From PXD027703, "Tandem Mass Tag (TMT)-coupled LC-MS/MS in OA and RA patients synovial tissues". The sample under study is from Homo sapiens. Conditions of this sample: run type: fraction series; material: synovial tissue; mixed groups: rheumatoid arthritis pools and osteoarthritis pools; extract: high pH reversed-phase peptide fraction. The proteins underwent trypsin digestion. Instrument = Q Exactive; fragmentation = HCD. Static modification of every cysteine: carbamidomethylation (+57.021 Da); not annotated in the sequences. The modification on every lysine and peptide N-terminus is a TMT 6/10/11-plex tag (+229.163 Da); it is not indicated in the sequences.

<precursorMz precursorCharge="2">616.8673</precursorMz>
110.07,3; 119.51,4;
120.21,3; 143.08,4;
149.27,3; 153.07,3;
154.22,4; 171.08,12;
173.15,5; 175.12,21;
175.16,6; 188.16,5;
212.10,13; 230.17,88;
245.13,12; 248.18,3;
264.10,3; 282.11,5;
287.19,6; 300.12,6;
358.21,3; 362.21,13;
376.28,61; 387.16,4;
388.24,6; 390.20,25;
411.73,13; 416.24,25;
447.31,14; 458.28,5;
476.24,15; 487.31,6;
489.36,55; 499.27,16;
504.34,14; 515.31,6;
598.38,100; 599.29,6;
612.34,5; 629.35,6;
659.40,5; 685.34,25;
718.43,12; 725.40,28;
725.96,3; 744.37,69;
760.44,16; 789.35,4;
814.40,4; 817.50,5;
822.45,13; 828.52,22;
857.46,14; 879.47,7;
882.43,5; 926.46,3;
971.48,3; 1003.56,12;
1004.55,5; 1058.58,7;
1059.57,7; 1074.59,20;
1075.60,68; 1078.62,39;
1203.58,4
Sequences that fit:
1. EVGNDLK, strong
Calculated mass: 1231.7178 Da
Mass error: +1.8 ppm
Source protein: RAD50-interacting protein 1 (RINT1, Q6NUQ1)
Residues whose order the peaks leave open: E1-V2
Annotation: {"376.28": "y(1)", "489.36": "y(2)", "718.43": "y(4)", "458.28": "b(2)", "515.31": "b(3)", "629.35": "b(4)", "744.37": "b(5)", "857.46": "b(6)", "487.31": "a(3)", "230.17": "tag ion"}